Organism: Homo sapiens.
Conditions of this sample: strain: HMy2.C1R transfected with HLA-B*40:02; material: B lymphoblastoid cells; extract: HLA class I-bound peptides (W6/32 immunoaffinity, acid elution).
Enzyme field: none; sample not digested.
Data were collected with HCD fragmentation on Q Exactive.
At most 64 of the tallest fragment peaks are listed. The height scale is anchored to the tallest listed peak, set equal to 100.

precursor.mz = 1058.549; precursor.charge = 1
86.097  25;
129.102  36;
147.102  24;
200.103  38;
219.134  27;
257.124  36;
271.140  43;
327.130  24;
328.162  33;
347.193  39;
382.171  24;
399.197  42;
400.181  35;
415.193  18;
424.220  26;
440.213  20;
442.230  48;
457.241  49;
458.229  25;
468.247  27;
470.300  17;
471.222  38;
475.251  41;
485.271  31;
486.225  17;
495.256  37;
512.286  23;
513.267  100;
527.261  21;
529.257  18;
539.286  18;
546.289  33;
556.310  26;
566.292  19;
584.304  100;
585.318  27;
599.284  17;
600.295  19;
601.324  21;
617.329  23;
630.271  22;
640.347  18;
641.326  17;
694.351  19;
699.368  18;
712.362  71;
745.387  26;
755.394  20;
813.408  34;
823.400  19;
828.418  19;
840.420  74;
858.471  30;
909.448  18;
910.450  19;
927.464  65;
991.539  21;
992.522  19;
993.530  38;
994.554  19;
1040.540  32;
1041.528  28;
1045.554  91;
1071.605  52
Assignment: AEIGAAAQQSL (99%)
Calculated mass: 1057.5404 Da | Explained intensity: 61% | Backbone bonds with an ion: 8 of 10 | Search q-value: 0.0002 | Protein match: CDK5 regulatory subunit-associated protein 3 (CDK5RAP3, Q96JB5) | Protein's organism: Homo sapiens | Neutral mass: 1057.542 Da
Peaks accounted for: 219.134 -> y2 | 347.193 -> y3 | 475.251 -> y4 | 546.289 -> y5 | 617.329 -> y6 | 745.387 -> y8 | 858.471 -> y9 | 442.230 -> b5 | 513.267 -> b6 | 584.304 -> b7 | 712.362 -> b8 | 840.420 -> b9 | 927.464 -> b10 | 457.241 -> y4-H2O | 529.257 -> y5-NH3 | 600.295 -> y6-NH3 | 424.220 -> b5-H2O | 495.256 -> b6-H2O | 566.292 -> b7-H2O | 694.351 -> b8-H2O | 823.400 -> b9-NH3 | 909.448 -> b10-H2O | 485.271 -> a6 | 556.310 -> a7 | 1040.540 -> precursor-H2O | 1041.528 -> precursor-NH3 | 200.103 -> int. AQ | 257.124 -> int. QQ | 271.140 -> int. AAQ | 328.162 -> int. AQQ | 399.197 -> int. AAQQ | 415.193 -> int. AQQS | 86.097 -> immonium L/I | 910.450 -> b10-H2O 13C